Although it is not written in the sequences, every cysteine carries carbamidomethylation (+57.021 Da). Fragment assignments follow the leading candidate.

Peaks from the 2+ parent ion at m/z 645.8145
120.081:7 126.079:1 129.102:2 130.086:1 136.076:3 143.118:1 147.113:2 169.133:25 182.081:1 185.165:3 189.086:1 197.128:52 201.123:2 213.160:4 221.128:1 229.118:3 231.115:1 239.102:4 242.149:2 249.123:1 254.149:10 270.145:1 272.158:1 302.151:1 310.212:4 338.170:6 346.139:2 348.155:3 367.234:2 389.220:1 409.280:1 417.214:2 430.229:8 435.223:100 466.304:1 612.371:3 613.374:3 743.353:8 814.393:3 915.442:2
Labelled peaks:
y1: 147.113
y4: 430.229
y7: 743.353
y8: 814.393
y9: 915.442
b2: 229.118
y1-18: 129.102
y1-17: 130.086
a2: 201.123
imm(F): 120.081
Call: LDFTAPSEPGEK (fairly high)
Calculated mass: 1289.6139 Da | Error: +0.4 ppm | Share of listed intensity explained: 13% | Backbone bonds with an ion: 6 of 11 | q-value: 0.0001 | Order not fixed by the main ion series: L1-D2, P6-E8, P9-E11

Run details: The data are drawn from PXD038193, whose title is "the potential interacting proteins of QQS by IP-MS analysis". Derived from Arabidopsis thaliana. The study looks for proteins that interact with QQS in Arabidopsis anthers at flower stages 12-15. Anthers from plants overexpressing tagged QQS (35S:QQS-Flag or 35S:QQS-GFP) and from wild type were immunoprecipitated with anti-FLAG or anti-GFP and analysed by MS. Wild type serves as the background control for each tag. Experimental condition: material: anthers; time: flower stage 12-15; genotype: QQS overexpression (35S:QQS-Flag); extract: anti-FLAG immunoprecipitation. Digest: trypsin. The instrument in this experiment was LTQ; ions were fragmented by HCD.